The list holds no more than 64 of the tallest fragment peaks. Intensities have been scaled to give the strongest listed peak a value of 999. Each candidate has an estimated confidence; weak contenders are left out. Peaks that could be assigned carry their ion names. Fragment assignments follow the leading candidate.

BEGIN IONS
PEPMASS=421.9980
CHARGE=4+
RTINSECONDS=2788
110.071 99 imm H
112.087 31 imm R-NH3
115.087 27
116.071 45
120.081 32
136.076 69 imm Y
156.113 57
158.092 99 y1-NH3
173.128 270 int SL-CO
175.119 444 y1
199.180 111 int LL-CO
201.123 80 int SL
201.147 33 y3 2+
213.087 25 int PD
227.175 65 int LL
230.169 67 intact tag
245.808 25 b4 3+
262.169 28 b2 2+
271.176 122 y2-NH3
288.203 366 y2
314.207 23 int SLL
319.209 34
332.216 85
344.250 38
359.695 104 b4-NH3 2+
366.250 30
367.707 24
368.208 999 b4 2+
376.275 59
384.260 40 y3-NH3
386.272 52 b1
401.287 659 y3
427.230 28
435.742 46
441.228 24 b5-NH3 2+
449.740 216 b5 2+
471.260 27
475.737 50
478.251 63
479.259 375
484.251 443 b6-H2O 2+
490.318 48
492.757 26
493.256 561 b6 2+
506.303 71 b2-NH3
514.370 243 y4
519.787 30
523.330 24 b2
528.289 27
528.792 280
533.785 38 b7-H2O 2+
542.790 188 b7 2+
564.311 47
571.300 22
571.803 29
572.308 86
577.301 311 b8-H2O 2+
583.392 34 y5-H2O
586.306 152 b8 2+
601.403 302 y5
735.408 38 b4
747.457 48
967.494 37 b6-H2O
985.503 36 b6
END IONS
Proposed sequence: (tmt)-RHPDYSVSLLLR (prob. 99%)
Molecular formula: C73[13C]4H126N21[15N]O20
Share of listed intensity explained: 80%
Backbone bonds with an ion: 10 of 11
Protein: Albumin (Alb, P07724)
Protein positions: 361-372
Species: Mus musculus

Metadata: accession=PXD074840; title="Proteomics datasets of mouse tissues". Species: Mus musculus. Recorded for this sample: strain: C57BL/6N; sex: male and female mixed in TMT set. The sample was digested using trypsin. Note that the data were acquired on Orbitrap Exploris 240 with HCD fragmentation.